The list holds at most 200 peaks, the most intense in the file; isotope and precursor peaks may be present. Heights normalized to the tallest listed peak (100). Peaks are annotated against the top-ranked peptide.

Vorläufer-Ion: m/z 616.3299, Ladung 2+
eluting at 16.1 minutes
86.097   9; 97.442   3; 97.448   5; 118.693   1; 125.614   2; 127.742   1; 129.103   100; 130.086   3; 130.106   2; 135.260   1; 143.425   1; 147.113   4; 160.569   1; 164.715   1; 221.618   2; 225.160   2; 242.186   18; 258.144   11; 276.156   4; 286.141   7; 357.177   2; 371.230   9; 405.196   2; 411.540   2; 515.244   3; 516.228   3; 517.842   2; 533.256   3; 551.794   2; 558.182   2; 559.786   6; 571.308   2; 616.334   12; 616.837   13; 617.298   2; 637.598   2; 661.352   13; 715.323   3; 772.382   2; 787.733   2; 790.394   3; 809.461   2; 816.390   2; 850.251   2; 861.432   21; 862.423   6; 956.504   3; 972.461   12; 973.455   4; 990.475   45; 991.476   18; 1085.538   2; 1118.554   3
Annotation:
147.11  y1
276.16  y2
405.20  y3
533.26  y4
661.35  y5
790.39  y6
861.43  y7
990.48  y8
559.79  y9++
242.19  b2
371.23  b3
571.31  b5
956.50  b8
1085.54  b9
129.10  y1-H2O
130.09  y1-NH3
258.14  y2-H2O
515.24  y4-H2O
516.23  y4-NH3
772.38  y6-H2O
972.46  y8-H2O
225.16  b2-NH3
616.33  precursor++
86.10  imm L/I
130.11  y1-H2O 13C
616.84  precursor++ 13C
991.48  y8 13C
Proposed peptide: LKEAEKQEEK, 0.99
Mods: none
Elemental formula: C52H90N14O20
Mass error: -0.3 ppm
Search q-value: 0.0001
Precursor neutral mass: 1230.645 Da

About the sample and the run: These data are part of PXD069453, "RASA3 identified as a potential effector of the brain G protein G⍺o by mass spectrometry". The sample was taken from Mus musculus. Recorded for this sample: material: whole brain lysate immunoprecipitate; treatment: anti-Gαo IP, GTPγS; dose: 100 µM nucleotide; extract: gel plug in-gel tryptic digest. The proteins were cleaved with trypsin. Which instrument and fragmentation? Q Exactive Plus and HCD.